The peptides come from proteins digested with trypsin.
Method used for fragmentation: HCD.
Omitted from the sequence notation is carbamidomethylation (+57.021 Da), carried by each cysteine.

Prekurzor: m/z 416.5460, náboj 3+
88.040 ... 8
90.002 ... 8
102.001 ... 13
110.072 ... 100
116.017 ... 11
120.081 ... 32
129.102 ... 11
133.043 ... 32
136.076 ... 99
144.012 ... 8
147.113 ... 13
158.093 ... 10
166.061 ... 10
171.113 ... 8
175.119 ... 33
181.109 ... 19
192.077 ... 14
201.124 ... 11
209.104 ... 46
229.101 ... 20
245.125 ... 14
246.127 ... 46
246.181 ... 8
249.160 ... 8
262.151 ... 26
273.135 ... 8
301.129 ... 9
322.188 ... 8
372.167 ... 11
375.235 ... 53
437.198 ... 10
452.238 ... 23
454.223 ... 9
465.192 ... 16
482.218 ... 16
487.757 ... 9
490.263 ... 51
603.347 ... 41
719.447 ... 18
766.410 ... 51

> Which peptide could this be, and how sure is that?
CLAHYLDLSR
Assignment confidence: almost certain, 99%

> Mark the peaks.
88.040: D immonium, 110.072: H immonium, 133.043: a1, 136.076: Y immonium, 158.093: y1-NH3, 175.119: y1, 181.109: int(AH-CO), 201.124: int(LS), 209.104: int(AH), 245.125: y2-NH3, 246.127: a2, 262.151: y2, 273.135: int(HY-CO), 301.129: int(HY), 322.188: int(LAH), 372.167: int(AHY), 375.235: y3, 437.198: b7²⁺, 452.238: y7²⁺, 454.223: a4, 482.218: b4, 487.757: y8²⁺, 490.263: y4, 603.347: y5, 766.410: y6

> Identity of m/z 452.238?
m/z 452.238: y7²⁺, the last 7 residues (HYLDLSR), charge 2+.

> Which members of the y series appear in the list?
y1, y2, y3, y4, y5, y6, y7 and y8.